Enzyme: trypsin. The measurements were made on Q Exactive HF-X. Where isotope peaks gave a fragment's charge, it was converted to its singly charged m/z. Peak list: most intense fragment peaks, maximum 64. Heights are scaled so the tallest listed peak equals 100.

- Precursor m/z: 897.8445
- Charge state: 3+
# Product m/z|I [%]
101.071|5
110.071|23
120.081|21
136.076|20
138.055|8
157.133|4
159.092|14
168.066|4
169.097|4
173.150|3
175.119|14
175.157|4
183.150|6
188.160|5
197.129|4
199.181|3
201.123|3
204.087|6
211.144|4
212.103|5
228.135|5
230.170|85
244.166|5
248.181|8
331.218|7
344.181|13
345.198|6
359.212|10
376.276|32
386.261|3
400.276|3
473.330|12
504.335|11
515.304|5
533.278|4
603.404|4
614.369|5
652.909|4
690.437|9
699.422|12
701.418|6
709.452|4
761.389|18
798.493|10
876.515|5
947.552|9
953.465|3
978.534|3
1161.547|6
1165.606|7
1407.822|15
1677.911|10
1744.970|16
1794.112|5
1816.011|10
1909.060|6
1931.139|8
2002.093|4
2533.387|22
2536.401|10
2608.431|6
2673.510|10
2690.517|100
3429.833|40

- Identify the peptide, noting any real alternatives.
  * [TMT6plex]-DSTLDAAEEIIK[TMT6plex]AWSVQK[TMT6plex]	99%

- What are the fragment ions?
  * 376.276 = y1
* 504.335 = y2
* 603.404 = y3
* 690.437 = y4
* 876.515 = y5
* 947.552 = y6
* 652.909 = y7++
* 709.452 = y8++
* 1931.139 = y13
* 345.198 = b1
* 533.278 = b3
* 761.389 = b5
* 1161.547 = b9
* 1744.970 = b12
* 1816.011 = b13
* 2002.093 = b14
* 101.071 = immonium Q
* 159.092 = immonium W
* 230.170 = intact tag

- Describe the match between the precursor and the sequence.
  That is an error of +0.6 ppm, since the calculated m/z is 897.8439.

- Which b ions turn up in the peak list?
  b1, b3, b5, b9, b12, b13 and b14.

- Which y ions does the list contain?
  y1, y2, y3, y4, y5, y6, y7, y8 and y13.